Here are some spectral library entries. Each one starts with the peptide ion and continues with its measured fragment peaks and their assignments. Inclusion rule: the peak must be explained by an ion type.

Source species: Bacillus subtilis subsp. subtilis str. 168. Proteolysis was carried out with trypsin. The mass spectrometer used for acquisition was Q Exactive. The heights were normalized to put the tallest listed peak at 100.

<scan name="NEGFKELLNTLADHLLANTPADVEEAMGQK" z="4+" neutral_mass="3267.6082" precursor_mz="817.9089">
<masses>101.072 102.055 110.072 120.081 129.102 130.087 141.102 147.113 169.097 186.088 187.107 201.124 215.102 216.099 226.082 229.119 244.093 258.145 259.091 275.172 284.124 301.114 332.193 366.178 383.195 385.173 420.187 448.183 463.234 534.271 663.312 705.317 791.889 792.356 891.422 904.982 931.483 1006.449 1077.488 1146.576 1156.534 1174.541 1695.858 1880.002 1994.038 2077.069 2095.063</masses>
<heights>13 7 14 15 27 11 27 20 31 5 16 7 5 27 7 7 22 9 6 8 88 13 44 5 11 6 7 8 30 37 41 7 6 94 34 15 18 64 38 5 5 100 21 31 41 26 24</heights>
<ion>"Imm-Q" "Imm-E" "Imm-H" "Imm-F" "y1-H2O" "y1-NH3" "int PA-CO" "y1" "int PA" "int AN" "int DV-CO" "int VE-CO" "int DV" "a2" "b2-H2O" "int VE" "b2" "y2-NH3" "int EE" "y2" "int PAD" "b3" "y3" "int DHL" "int PADV" "int TPAD" "a4" "b4" "y4" "y5" "y6" "b6" "b14²⁺" "y7" "y8" "b16²⁺" "b8" "y9" "y10" "b10" "y11-H2O" "y11" "b15" "b17" "b18" "b19-H2O" "b19"</ion>
</scan>
ID confidence: 99%